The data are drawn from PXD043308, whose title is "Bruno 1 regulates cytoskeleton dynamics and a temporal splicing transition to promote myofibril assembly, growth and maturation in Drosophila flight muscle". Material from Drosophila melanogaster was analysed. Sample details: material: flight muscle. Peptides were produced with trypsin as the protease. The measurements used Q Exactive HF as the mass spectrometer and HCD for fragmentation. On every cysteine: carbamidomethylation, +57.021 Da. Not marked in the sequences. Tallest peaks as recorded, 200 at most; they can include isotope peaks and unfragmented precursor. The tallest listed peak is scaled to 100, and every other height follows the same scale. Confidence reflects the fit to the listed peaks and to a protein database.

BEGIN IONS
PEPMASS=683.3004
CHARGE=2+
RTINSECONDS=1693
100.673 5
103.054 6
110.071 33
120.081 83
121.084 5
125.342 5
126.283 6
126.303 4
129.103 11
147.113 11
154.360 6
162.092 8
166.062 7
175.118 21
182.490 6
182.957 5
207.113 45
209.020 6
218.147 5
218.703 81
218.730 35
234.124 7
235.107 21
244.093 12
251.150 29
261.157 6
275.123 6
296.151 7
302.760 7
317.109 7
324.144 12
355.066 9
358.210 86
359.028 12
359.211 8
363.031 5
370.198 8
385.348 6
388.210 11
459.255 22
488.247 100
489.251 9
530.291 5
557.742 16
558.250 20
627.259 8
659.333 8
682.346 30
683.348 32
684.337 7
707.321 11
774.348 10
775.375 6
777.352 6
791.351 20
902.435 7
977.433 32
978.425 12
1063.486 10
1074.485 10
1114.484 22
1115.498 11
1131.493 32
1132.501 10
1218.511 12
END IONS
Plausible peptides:
#1 FSGGDQDEATPNK [0.99]
Modified residues: none
Elemental formula: C56H84N16O24
Error: +1.3 ppm
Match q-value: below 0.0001
Source protein: Nopp140, isoform E (Nopp140, M9PFZ1)
Ion assignments: 147.113 y1+; 261.157 y2+; 358.210 y3+; 459.255 y4+; 530.291 y5+; 659.333 y6+; 774.348 y7+; 902.435 y8+; 1074.485 y10+; 1131.493 y11+; 1218.511 y12+; 235.107 b2+; 129.103 y1-H2O+; 1114.484 y11-NH3+; 557.742 y11-NH3++; 207.113 a2+; 317.109 int(SGGD); 120.081 Imm-F; 121.084 Imm-F isotope; 359.211 y3+ isotope; 1132.501 y11+ isotope
Further peaks fit a co-eluting peptide: LHHWSTDPSER/2 at m/z 682.82, with 175.118 y1+; 251.150 b2+; 388.210 b3+; 488.247 y4+; 791.351 y7+; 977.433 y8+